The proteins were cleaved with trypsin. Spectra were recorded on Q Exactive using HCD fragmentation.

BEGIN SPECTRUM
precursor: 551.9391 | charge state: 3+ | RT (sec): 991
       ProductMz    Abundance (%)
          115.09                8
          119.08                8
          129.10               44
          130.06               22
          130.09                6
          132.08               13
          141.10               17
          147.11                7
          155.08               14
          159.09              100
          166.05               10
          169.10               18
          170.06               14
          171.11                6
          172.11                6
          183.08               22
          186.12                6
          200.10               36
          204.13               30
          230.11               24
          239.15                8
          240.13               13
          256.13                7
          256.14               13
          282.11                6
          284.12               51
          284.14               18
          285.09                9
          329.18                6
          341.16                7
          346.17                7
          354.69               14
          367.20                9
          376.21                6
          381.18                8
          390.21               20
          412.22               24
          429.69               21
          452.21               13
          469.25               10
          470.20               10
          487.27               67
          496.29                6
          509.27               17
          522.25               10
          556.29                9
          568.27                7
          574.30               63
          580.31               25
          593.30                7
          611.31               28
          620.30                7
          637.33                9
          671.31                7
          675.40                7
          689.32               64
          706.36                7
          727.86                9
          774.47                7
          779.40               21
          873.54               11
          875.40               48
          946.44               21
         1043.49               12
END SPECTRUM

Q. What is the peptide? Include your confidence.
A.
1) AQKPGEPAWDSPWGK: 99%

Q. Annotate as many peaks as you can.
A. y1-H2O 129.10; y1-NH3 130.09; internal-PA-CO 141.10; y1 147.11; internal-PG 155.08; imm W 159.09; internal-PA 169.10; a2 172.11; b2-NH3 183.08; y2-H2O 186.12; b2 200.10; y2 204.13; internal-PW-CO 256.14; internal-PGE 284.12; internal-PW 284.14; internal-PWG 341.16; b7-NH3++ 346.17; b7++ 354.69; internal-PGEP 381.18; y3 390.21; internal-KPGE 412.22; y7-NH3++ 429.69; internal-PGEPA 452.21; y4-H2O 469.25; internal-PAWD 470.20; y4 487.27; y9++ 522.25; y5-H2O 556.29; y5 574.30; b6-H2O 593.30; b6 611.31; y6-H2O 671.31; y6 689.32; y13++ 727.86; b8 779.40; y7 875.40; y8 946.44; y9 1043.49
Further peaks fit a co-eluting peptide: TQVVSLVASAK/2 at m/z 551.83, with b2 230.11; b3 329.18; y7 675.40; y8 774.47; y9 873.54